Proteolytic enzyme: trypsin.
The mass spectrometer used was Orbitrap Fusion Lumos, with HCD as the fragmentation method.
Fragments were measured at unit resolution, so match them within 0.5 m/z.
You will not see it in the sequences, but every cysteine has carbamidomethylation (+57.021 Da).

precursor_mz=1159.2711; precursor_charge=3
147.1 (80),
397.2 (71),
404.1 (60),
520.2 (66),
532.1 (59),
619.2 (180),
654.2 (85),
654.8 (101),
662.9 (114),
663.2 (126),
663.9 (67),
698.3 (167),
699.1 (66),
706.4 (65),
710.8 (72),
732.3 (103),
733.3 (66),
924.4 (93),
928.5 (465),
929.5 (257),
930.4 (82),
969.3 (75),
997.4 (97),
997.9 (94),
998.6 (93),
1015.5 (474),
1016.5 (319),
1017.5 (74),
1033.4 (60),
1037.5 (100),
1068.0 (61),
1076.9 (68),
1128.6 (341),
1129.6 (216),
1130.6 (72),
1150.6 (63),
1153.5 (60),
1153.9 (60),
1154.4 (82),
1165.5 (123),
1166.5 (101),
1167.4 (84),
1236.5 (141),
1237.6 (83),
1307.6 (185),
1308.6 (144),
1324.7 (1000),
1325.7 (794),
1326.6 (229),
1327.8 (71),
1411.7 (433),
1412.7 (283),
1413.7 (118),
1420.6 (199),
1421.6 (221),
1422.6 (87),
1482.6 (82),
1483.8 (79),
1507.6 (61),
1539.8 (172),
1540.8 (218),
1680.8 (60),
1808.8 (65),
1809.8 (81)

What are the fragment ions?
1324.7,y14
1325.7,y14 13C
1015.5,y11
928.5,y10
1411.7,y15
1128.6,y12
1016.5,y11 13C
1412.7,y15 13C
929.5,y10 13C
1421.6,b13 13C
1129.6,y12 13C
1420.6,b13
1307.6,b12
619.2,y7
1539.8,y17
698.3,b6
1308.6,b12 13C
1236.5,b11
1165.5,b10
662.9,y14++
732.3,y8
1166.5,b10 13C
1037.5,b9
997.4,b19++
924.4,b8
654.2,b12++
1237.6,b11 13C
1482.6,y16
1809.8,b17 13C
1483.8,y16 13C
969.3,b18++
710.8,b13++
397.2,a4
520.2,b5-H2O
699.1,b6 13C
706.4,y15++
1808.8,b17
1507.6,b14
1033.4,b20++
404.1,y4
1153.5,p-H2O+++
532.1,y6

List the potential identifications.
SHLSLCPELQAALSTAEQGASPVLSPVLSGAGTAR
Confidence: 99%
Also possible: n/a

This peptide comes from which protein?
FERM, ARHGEF and pleckstrin domain-containing protein 2 (Farp2, Q91VS8), residues 488 to 522.